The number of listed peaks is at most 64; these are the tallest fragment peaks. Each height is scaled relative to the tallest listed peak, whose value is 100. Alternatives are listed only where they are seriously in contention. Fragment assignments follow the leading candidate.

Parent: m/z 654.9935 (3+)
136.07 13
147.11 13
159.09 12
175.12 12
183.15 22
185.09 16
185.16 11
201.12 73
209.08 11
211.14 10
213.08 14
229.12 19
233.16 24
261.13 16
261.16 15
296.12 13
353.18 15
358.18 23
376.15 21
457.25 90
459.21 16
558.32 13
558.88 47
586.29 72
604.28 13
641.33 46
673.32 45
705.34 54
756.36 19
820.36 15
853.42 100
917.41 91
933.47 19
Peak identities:
- y1 +R, 175.12
- y4 +PNA, 457.25
- y5 +M[Oxidation], 604.28
- y6 +T, 705.34
- y7 +D, 820.36
- y8 +P, 917.41
- y8++, 459.21
- b2 +FI, 261.16
- b5 +SPI, 558.32
- b8 +M[Oxidation]LD, 933.47
- y6-CH4SO, 641.33
- y7-CH4SO, 756.36
- y8-CH4SO, 853.42
- a2, 233.16
- int PIM[Oxidation], 358.18
- int M[Oxidation]LD, 376.15
- int PIM[Oxidation]LD, 586.29
Match: FISPIM[Oxidation]LDIPDTM[Oxidation]PNAR (99%)
Modified residues: oxidation on M6 and oxidation on M13
Calculated monoisotopic mass: 1961.9591 Da
Bonds covered: 9 of 16
Protein match: Vacuolar protein sorting-associated protein 9 (VPS9, P54787)
Location: 185-201
Protein's organism: Saccharomyces cerevisiae
Precursor neutral mass: 1961.959 Da

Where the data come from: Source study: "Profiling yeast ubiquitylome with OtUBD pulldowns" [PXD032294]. Organism of origin: Saccharomyces cerevisiae. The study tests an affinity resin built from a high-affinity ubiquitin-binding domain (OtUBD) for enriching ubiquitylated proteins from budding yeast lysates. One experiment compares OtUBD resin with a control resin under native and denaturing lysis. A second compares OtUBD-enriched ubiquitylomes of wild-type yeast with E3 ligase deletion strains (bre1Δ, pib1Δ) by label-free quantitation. Sample details: material: whole cell lysate, affinity pulldown eluate; medium: YPD; time: mid-exponential phase. Protease: trypsin. The mass spectrometer used for acquisition was Q Exactive.